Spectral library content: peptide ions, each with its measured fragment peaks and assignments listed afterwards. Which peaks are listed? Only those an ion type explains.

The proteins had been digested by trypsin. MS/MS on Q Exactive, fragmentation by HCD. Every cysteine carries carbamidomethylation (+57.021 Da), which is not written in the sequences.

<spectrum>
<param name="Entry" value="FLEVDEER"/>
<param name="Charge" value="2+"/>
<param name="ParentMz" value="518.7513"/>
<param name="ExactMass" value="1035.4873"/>
<masses>776.34 758.33 647.30 548.23 433.20 304.16 261.16 233.16 229.12 201.12 175.12 120.08 102.06 86.10 84.04 72.08</masses>
<heights>0.332 0.054 0.166 0.112 0.110 0.096 0.175 0.658 0.108 0.068 0.209 1.000 0.066 0.737 0.087 0.240</heights>
<ann>"y(6)" "y(6)-H2O" "y(5)" "y(4)" "y(3)" "y(2)" "b(2)" "a(2)" "int EV" "int EV-CO" "y(1)" "immonium F" "immonium E" "immonium L/I" "immonium E-H2O" "immonium V"</ann>
</spectrum>
Certainty: confident, 99%